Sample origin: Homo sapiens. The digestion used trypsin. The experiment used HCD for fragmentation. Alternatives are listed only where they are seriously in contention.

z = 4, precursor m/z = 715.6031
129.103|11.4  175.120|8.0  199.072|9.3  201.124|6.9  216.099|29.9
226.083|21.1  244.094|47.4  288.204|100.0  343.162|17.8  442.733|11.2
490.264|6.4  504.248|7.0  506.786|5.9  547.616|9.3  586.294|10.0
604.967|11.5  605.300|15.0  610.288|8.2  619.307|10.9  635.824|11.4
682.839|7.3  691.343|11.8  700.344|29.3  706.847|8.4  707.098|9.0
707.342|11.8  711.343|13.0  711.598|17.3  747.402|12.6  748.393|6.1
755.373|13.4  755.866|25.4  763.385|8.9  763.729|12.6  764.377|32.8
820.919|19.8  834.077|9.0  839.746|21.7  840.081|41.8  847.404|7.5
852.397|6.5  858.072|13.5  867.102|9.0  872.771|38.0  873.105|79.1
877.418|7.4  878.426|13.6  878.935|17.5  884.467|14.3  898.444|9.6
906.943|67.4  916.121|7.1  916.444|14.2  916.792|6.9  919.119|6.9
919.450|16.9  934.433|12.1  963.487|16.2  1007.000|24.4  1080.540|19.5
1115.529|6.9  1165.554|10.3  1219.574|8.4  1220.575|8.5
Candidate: NEVNDKFSIGDLQEEEKHKESDLR (0.99)
Calculated mass: 2858.3682 Da
Mass error: +5.3 ppm
Intensity explained: 83%
Bonds covered: 19 of 23
From protein: MAP3K12-binding inhibitory protein 1 (MBIP, Q9NS73)
Organism: Homo sapiens
Order taken from the database: N1-E2, N4-D5, S21-D22
Interpreted peaks: y2 = 288.204, y22 3+ 13C = 873.105, y15 2+ = 906.943, b2 = 244.094, y21 3+ 13C = 840.081, y22 3+ = 872.771, y12 2+ = 764.377, a2 = 216.099, y11 2+ = 700.344, y12-NH3 2+ = 755.866, y17 2+ = 1007.000, y21 3+ = 839.746, b2-H2O = 226.083, y13 2+ = 820.919, y18 2+ = 1080.540, b3 = 343.162, y14 2+ 13C = 878.935, parent-NH3 4+ 13C = 711.598, y16 2+ = 963.487, y15 3+ 13C = 605.300, y7 = 884.467, y14 2+ = 878.426, b22 3+ = 858.072, y12-H2O 2+ = 755.373, parent-NH3 4+ = 711.343, y6 = 747.402, b8 = 934.433, y11-H2O 2+ = 691.343, y15 3+ = 604.967, y10 2+ = 635.824, y7 2+ = 442.733, y5 = 619.307, y15-NH3 2+ = 898.444, y13 3+ = 547.616, y19 3+ = 763.385, b21-NH3 2+ = 1220.575, b11 = 1219.574, b11 2+ = 610.288, y1 = 175.120, b7 = 847.404, int. SI = 201.124, y4 = 490.264, y8 2+ = 506.786